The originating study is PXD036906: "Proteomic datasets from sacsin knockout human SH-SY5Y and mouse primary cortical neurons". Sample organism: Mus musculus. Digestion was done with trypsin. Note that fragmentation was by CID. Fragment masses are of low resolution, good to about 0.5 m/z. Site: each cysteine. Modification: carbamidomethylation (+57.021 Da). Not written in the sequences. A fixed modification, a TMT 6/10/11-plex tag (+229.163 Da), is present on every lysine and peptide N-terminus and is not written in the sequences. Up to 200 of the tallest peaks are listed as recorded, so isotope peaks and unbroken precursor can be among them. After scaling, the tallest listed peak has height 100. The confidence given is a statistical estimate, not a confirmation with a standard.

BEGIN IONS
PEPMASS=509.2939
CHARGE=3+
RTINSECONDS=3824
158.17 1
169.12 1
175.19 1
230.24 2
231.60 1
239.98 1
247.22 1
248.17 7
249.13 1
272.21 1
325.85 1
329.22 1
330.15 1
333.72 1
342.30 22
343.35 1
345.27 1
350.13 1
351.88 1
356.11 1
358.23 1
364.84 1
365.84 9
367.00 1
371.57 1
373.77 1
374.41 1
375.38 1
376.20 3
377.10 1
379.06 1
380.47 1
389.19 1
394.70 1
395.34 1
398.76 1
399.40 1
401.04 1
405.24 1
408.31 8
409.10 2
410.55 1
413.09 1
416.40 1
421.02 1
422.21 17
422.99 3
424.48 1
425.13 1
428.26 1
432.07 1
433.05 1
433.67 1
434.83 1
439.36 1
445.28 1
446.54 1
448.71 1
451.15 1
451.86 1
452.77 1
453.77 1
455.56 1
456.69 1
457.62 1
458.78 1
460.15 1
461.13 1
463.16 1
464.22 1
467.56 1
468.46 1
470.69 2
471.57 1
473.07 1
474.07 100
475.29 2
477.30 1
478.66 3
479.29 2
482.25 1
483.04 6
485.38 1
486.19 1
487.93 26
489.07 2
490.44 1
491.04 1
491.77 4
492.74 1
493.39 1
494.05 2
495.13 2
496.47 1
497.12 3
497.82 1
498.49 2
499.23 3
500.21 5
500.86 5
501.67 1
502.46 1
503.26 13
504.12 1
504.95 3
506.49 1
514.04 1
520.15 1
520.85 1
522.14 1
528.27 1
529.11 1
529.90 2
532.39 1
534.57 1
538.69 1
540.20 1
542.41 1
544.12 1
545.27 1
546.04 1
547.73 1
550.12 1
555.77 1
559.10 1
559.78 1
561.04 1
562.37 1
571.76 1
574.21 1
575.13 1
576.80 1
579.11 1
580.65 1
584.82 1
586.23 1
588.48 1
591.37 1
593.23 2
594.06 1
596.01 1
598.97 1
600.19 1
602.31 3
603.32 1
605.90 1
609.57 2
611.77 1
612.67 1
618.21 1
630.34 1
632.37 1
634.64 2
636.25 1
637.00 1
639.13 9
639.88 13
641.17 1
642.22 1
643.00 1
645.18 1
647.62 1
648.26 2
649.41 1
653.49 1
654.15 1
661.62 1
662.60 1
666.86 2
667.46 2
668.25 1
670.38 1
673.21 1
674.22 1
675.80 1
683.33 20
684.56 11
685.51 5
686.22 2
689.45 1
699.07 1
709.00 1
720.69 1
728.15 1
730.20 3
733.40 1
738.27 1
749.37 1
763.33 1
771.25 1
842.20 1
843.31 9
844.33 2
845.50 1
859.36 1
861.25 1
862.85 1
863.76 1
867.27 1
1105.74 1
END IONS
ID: HYEAIPVLAQR (fairly confident, 90%)
Calculated mass: 1524.8616 Da; Error: -1.1 ppm; Intensity explained: 22%; Cleavages seen: 3 of 10; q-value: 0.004; From protein: Double zinc ribbon and ankyrin repeat-containing protein 1 (Dzank1, Q8C008); Residues: 679-689; Stretches of unproven order: H1-A4, V7-R11
Annotated peaks: y6 (683.33), y6^2 (342.30), b4 (730.20), b4^2 (365.84), b5 (843.31), b5^2 (422.21), b6^2 (470.69), precursor-H2O^3 (503.26), b5 iso1 (844.33)